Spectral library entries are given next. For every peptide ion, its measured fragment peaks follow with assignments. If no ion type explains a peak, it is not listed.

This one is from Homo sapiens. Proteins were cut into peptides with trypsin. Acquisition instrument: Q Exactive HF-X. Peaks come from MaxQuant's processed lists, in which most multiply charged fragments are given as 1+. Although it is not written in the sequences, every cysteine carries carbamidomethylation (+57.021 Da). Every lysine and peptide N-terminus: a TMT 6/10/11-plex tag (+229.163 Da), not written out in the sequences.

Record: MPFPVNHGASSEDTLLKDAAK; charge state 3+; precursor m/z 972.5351
m/z = 110.071; ab = 12; ion = imm H | m/z = 120.081; ab = 2; ion = imm F | m/z = 169.134; ab = 5; ion = internal PV-CO | m/z = 195.088; ab = 2; ion = internal HG | m/z = 197.129; ab = 4; ion = internal PV
m/z = 217.134; ab = 8; ion = internal PF-CO | m/z = 224.115; ab = 3; ion = internal NH-CO | m/z = 230.171; ab = 100; ion = whole tag | m/z = 245.129; ab = 11; ion = internal PF | m/z = 252.110; ab = 5; ion = internal NH
m/z = 309.131; ab = 2; ion = internal NHG | m/z = 311.172; ab = 11; ion = internal PVN | m/z = 333.217; ab = 37; ion = a1 | m/z = 342.184; ab = 4; ion = internal PFP | m/z = 361.211; ab = 65; ion = b1
m/z = 376.277; ab = 18; ion = y1 | m/z = 380.168; ab = 2; ion = internal NHGA | m/z = 441.250; ab = 2; ion = internal PFPV | m/z = 447.314; ab = 9; ion = y2 | m/z = 448.231; ab = 3; ion = internal PVNH
m/z = 458.263; ab = 8; ion = b2 | m/z = 473.293; ab = 1; ion = internal KD | m/z = 505.253; ab = 2; ion = internal PVNHG | m/z = 518.351; ab = 35; ion = y3 | m/z = 576.291; ab = 2; ion = internal PVNHGA
m/z = 577.339; ab = 13; ion = a3 | m/z = 605.333; ab = 28; ion = b3 | m/z = 633.378; ab = 13; ion = y4 | m/z = 692.353; ab = 4; ion = internal PFPVNH | m/z = 702.386; ab = 2; ion = b4
m/z = 773.460; ab = 4; ion = a5 | m/z = 801.456; ab = 9; ion = b5 | m/z = 915.497; ab = 12; ion = b6 | m/z = 990.637; ab = 14; ion = y5 | m/z = 1024.563; ab = 4; ion = a7
m/z = 1052.557; ab = 7; ion = b7 | m/z = 1103.721; ab = 12; ion = y6 | m/z = 1109.579; ab = 10; ion = b8 | m/z = 1180.617; ab = 5; ion = b9 | m/z = 1216.805; ab = 6; ion = y7
m/z = 1317.854; ab = 28; ion = y8 | m/z = 1432.880; ab = 6; ion = y9 | m/z = 1561.925; ab = 2; ion = y10 | m/z = 1598.749; ab = 8; ion = b13 | m/z = 1648.955; ab = 5; ion = y11
m/z = 1681.787; ab = 4; ion = b14-H2O | m/z = 1699.798; ab = 2; ion = b14 | m/z = 1735.989; ab = 8; ion = y12 | m/z = 1807.028; ab = 6; ion = y13 | m/z = 1846.036; ab = 2; ion = y14-H2O
m/z = 1864.048; ab = 24; ion = y14 | m/z = 1983.098; ab = 2; ion = y15-H2O | m/z = 2001.108; ab = 15; ion = y15 | m/z = 2098.129; ab = 4; ion = y16-NH3 | m/z = 2115.150; ab = 12; ion = y16
m/z = 2214.219; ab = 3; ion = y17 | m/z = 2294.253; ab = 9; ion = y18-NH3 | m/z = 2311.272; ab = 33; ion = y18 | m/z = 2381.245; ab = 3; ion = b18-NH3 | m/z = 2398.260; ab = 11; ion = b18
m/z = 2538.373; ab = 5; ion = y20-NH3 | m/z = 2555.391; ab = 20; ion = y20 | m/z = 2915.599; ab = 45; ion = precursor
Confidence: almost certain, 99%

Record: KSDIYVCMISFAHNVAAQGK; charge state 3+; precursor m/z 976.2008
m/z = 101.071; ab = 3; ion = imm Q | m/z = 104.053; ab = 4; ion = imm M | m/z = 110.072; ab = 58; ion = imm H | m/z = 120.081; ab = 13; ion = imm F | m/z = 133.043; ab = 4; ion = imm C(cam)
m/z = 136.076; ab = 8; ion = imm Y | m/z = 181.109; ab = 4; ion = internal AH-CO | m/z = 186.124; ab = 2; ion = internal NV-CO | m/z = 201.124; ab = 2; ion = internal IS | m/z = 209.104; ab = 9; ion = internal AH
m/z = 214.119; ab = 4; ion = internal NV | m/z = 224.115; ab = 2; ion = internal HN-CO | m/z = 230.171; ab = 56; ion = whole tag | m/z = 252.110; ab = 20; ion = internal HN | m/z = 260.107; ab = 2; ion = internal VC
m/z = 264.084; ab = 3; ion = internal CM-CO | m/z = 285.157; ab = 2; ion = internal NVA | m/z = 292.079; ab = 4; ion = internal CM | m/z = 323.147; ab = 7; ion = internal AHN | m/z = 351.179; ab = 7; ion = internal HNV
m/z = 376.277; ab = 17; ion = y1 | m/z = 422.216; ab = 7; ion = internal AHNV | m/z = 433.298; ab = 37; ion = y2 | m/z = 443.206; ab = 2; ion = internal SFAH | m/z = 470.216; ab = 2; ion = internal FAHN
m/z = 544.330; ab = 5; ion = y3-NH3 | m/z = 559.435; ab = 3; ion = a1 | m/z = 561.358; ab = 27; ion = y3 | m/z = 587.430; ab = 10; ion = b1 | m/z = 632.395; ab = 37; ion = y4
m/z = 703.432; ab = 61; ion = y5 | m/z = 789.490; ab = 59; ion = b3 | m/z = 802.501; ab = 28; ion = y6 | m/z = 899.520; ab = 4; ion = y7-NH3 | m/z = 902.574; ab = 21; ion = b4
m/z = 916.545; ab = 34; ion = y7 | m/z = 1036.578; ab = 4; ion = y8-NH3 | m/z = 1037.641; ab = 10; ion = a5 | m/z = 1053.605; ab = 32; ion = y8 | m/z = 1065.638; ab = 55; ion = b5
m/z = 1124.642; ab = 11; ion = y9 | m/z = 1136.713; ab = 9; ion = a6 | m/z = 1164.707; ab = 53; ion = b6 | m/z = 1271.710; ab = 5; ion = y10 | m/z = 1296.742; ab = 30; ion = a7
m/z = 1324.738; ab = 100; ion = b7 | m/z = 1341.725; ab = 3; ion = y11-NH3 | m/z = 1358.742; ab = 12; ion = y11 | m/z = 1427.779; ab = 6; ion = a8 | m/z = 1455.778; ab = 67; ion = b8
m/z = 1540.866; ab = 7; ion = a9 | m/z = 1568.863; ab = 37; ion = b9 | m/z = 1637.885; ab = 49; ion = b10-H2O | m/z = 1655.896; ab = 32; ion = b10 | m/z = 1774.970; ab = 6; ion = a11
m/z = 1784.955; ab = 16; ion = b11-H2O | m/z = 1802.962; ab = 6; ion = b11 | m/z = 1874.001; ab = 24; ion = b12 | m/z = 1983.067; ab = 5; ion = a13 | m/z = 2011.059; ab = 6; ion = b13
m/z = 2097.112; ab = 4; ion = a14 | m/z = 2125.105; ab = 20; ion = b14 | m/z = 2196.175; ab = 2; ion = a15 | m/z = 2224.170; ab = 6; ion = b15 | m/z = 2295.207; ab = 3; ion = b16
m/z = 2926.603; ab = 17; ion = precursor
Confidence: almost certain, 99%

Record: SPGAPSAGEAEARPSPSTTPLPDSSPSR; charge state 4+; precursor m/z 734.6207
m/z = 102.055; ab = 5; ion = imm E | m/z = 175.119; ab = 8; ion = y1 | m/z = 230.171; ab = 56; ion = whole tag | m/z = 289.208; ab = 5; ion = a1 | m/z = 317.203; ab = 23; ion = b1
m/z = 342.178; ab = 12; ion = y3-NH3 | m/z = 359.205; ab = 5; ion = y3 | m/z = 471.278; ab = 10; ion = b3 | m/z = 514.320; ab = 11; ion = a4 | m/z = 533.270; ab = 47; ion = y5
m/z = 542.315; ab = 55; ion = b4 | m/z = 639.368; ab = 5; ion = b5 | m/z = 648.297; ab = 13; ion = y6 | m/z = 708.390; ab = 12; ion = b6-H2O | m/z = 726.397; ab = 25; ion = b6
m/z = 745.350; ab = 100; ion = y7 | m/z = 779.427; ab = 7; ion = b7-H2O | m/z = 797.439; ab = 6; ion = b7 | m/z = 854.461; ab = 5; ion = b8 | m/z = 858.434; ab = 6; ion = y8
m/z = 983.506; ab = 4; ion = b9 | m/z = 1038.531; ab = 5; ion = y10-H2O | m/z = 1410.722; ab = 11; ion = b13 | m/z = 1594.811; ab = 7; ion = b15 | m/z = 1778.891; ab = 8; ion = b17
m/z = 1851.942; ab = 8; ion = a18 | m/z = 1861.930; ab = 16; ion = b18-H2O | m/z = 1879.943; ab = 9; ion = b18 | m/z = 1952.989; ab = 20; ion = y19 | m/z = 1962.980; ab = 18; ion = b19-H2O
m/z = 1980.989; ab = 16; ion = b19 | m/z = 2139.042; ab = 4; ion = y21
Confidence: almost certain, 99%